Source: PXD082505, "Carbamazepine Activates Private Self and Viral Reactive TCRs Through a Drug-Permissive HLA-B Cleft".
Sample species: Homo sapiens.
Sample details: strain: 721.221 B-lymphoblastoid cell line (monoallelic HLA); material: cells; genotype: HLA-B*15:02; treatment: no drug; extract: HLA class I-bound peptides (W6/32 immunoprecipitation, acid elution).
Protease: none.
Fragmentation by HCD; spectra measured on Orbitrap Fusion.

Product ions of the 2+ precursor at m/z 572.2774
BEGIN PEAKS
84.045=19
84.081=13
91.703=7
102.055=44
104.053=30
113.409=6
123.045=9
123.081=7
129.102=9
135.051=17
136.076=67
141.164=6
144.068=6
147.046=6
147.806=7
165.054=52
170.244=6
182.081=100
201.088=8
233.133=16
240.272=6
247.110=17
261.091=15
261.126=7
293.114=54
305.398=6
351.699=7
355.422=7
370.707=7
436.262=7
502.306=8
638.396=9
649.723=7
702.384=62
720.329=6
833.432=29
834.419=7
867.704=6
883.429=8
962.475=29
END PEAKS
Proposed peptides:
  M[+15.9949]LKIAEMEY (0.98)
Modifications: oxidation on M1; Chemical formula: C50H82N10O16S2; Precursor mass error: +4.4 ppm; Explained intensity: 70%; Cleavages seen: 5 of 8; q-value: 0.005; From protein: Bystin (BYSL, Q13895); Species: Homo sapiens; Precursor neutral mass: 1142.540 Da; Order taken from the database: M1-L2, K3-I4, A5-E6
Fragment assignments: 182.081 [y1]; 883.429 [y7]; 261.126 [b2]; 502.306 [b4]; 702.384 [b6]; 351.699 [b6 2+]; 833.432 [b7]; 962.475 [b8]; 293.114 [y2-H2O]; 233.133 [a2]; 201.088 [AE internal]; 261.091 [EM internal]; 84.045 [immonium E-H2O]; 84.081 [immonium K-NH3]; 102.055 [immonium E]; 104.053 [immonium M]; 136.076 [immonium Y]